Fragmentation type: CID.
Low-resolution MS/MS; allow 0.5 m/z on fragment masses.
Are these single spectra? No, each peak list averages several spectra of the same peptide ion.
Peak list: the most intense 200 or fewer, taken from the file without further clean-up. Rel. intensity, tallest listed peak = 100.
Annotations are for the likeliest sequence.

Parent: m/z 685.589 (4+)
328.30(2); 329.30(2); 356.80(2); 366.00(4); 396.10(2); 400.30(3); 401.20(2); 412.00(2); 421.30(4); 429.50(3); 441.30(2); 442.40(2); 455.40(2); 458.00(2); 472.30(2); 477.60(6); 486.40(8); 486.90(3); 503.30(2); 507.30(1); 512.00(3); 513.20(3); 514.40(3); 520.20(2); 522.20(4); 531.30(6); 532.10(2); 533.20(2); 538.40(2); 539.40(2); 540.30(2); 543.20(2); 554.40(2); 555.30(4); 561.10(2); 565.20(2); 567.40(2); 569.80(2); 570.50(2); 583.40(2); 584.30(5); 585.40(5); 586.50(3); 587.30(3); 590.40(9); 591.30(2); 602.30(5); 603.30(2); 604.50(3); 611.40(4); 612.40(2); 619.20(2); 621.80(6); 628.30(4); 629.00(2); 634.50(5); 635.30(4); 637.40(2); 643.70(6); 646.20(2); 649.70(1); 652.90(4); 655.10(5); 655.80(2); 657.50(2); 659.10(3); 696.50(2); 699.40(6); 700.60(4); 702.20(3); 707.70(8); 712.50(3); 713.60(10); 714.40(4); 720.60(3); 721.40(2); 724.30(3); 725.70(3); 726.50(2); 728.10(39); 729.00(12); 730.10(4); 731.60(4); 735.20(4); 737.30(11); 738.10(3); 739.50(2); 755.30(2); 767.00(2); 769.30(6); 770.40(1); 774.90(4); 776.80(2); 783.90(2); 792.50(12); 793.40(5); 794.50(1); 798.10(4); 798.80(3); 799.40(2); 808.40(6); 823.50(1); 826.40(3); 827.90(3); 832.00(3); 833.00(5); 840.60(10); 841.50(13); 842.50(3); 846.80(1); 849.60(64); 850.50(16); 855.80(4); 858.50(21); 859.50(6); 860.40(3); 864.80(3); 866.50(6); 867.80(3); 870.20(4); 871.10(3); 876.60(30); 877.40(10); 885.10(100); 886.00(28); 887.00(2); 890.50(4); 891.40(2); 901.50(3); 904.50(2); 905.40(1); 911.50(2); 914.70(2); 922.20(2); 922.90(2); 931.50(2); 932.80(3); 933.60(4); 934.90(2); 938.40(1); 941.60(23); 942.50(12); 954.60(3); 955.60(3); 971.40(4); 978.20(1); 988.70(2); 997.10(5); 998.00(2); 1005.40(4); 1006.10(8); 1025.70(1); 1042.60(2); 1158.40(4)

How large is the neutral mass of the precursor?
A neutral mass of 2738.327 Da follows from (m/z − 1.00728) × 4.

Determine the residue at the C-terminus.
Lysine, written K.

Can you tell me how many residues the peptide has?
Its length is 25 residues.

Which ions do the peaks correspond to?
531.30 b5, 590.40 y16(3+), 602.30 b6, 603.30 b6 M+1, 611.40 y5, 612.40 y5 M+1, 713.60 y19(3+), 728.10 y13(2+), 737.30 y20(3+), 792.50 y14(2+), 840.60 y15-H2O(2+) or b8-H2O, 849.60 y15(2+), 858.50 b8, 859.50 b8 M+1, 885.10 y16(2+), 941.60 y17(2+), 971.40 b9, 1042.60 b10

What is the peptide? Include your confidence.
- MNTALAQQIANEGGVEAWMIAQQHK | high